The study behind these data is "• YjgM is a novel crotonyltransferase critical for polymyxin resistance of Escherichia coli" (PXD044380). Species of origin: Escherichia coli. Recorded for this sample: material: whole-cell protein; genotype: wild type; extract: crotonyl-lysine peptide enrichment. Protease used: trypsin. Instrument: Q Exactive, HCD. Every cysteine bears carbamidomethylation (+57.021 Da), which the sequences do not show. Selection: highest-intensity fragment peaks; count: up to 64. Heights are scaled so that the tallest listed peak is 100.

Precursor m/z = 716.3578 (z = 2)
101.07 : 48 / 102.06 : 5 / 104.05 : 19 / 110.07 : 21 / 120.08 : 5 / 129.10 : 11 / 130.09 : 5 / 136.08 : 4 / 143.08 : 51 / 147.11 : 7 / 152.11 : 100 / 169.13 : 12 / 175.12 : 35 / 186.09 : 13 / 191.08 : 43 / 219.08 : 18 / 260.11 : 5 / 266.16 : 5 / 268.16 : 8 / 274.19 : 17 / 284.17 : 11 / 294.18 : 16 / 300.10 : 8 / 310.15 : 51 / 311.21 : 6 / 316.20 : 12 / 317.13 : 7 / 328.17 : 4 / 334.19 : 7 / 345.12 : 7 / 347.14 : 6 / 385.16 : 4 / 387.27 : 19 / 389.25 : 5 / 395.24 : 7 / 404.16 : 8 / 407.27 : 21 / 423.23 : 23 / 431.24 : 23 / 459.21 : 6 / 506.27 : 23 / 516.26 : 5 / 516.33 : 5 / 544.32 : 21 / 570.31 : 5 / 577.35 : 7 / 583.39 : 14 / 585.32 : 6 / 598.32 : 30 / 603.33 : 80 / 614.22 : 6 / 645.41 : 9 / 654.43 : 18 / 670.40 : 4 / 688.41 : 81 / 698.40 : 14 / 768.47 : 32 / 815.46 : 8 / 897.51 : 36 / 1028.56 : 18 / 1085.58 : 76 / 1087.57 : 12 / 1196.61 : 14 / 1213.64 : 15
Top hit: SMQGMENAK[Crotonyl]IVR, probability 90%
Explained intensity: 41% | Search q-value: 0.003 | Observed mass: 1430.701 Da
What each peak is: imm Q = 101.07 | imm E = 102.06 | imm M = 104.05 | y1 = 175.12 | a2 = 191.08 | b2 = 219.08 | y2 = 274.19 | int. MQG = 317.13 | b3 = 347.14 | y3 = 387.27 | b4 = 404.16 | y8-NH3²⁺ = 506.27 | y4 = 583.39 | y10-H2O²⁺ = 598.32 | y5 = 654.43 | y6 = 768.47 | y7 = 897.51 | y8 = 1028.56 | y9 = 1085.58 | y10-NH3 = 1196.61 | y10 = 1213.64